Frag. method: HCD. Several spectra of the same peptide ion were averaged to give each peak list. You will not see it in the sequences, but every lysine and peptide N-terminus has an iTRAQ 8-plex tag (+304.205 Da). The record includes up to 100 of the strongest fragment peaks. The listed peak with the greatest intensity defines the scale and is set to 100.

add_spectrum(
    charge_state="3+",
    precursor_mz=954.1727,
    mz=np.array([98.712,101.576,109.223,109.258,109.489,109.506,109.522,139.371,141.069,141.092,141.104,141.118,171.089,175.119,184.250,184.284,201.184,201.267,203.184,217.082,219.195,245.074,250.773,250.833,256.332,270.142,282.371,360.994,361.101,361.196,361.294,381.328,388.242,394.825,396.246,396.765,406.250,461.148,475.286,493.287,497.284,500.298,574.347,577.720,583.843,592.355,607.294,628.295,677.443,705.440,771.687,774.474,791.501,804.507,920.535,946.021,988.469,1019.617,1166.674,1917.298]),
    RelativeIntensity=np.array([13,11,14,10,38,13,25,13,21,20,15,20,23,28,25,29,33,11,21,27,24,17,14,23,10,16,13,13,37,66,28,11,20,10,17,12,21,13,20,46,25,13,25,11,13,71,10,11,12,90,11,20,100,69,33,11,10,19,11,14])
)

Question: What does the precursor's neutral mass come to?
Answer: That works out to 2859.496 Da: (m/z − 1.00728) × 3.

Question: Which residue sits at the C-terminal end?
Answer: Arginine, R.

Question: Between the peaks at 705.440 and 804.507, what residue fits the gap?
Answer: Taking the difference yields 99.067, in agreement with valine (V), residue mass 99.068.

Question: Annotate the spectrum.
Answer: {"y1 +R": 175.119, "y4 +PSK": 791.501, "y4++": 396.246, "y5 +E": 920.535, "y6 +V": 1019.617, "y7 +F": 1166.674, "y7++": 583.843, "b1 +T": 406.250, "b2 +S": 493.287, "b3 +V": 592.355, "b4 +L": 705.440, "b5 +V": 804.507, "y4-NH3": 774.474, "b2-H2O": 475.286, "b3-H2O": 574.347, "a4": 677.443, "internal SE": 217.082, "internal ED": 245.074, "internal SEED": 461.148}

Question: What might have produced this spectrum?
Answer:
  TSVLVSEEDEEATFVEPSKR, confident, 99%

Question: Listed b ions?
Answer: b1, b2, b3, b4 and b5.

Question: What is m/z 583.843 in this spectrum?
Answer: What appears at m/z 583.843 is y7++, namely the last 7 residues (FVEPSKR), charge 2+.

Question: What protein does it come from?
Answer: Fructose-1,6-bisphosphatase, cytosolic (CYFBP, Q9MA79), residues 94 to 113.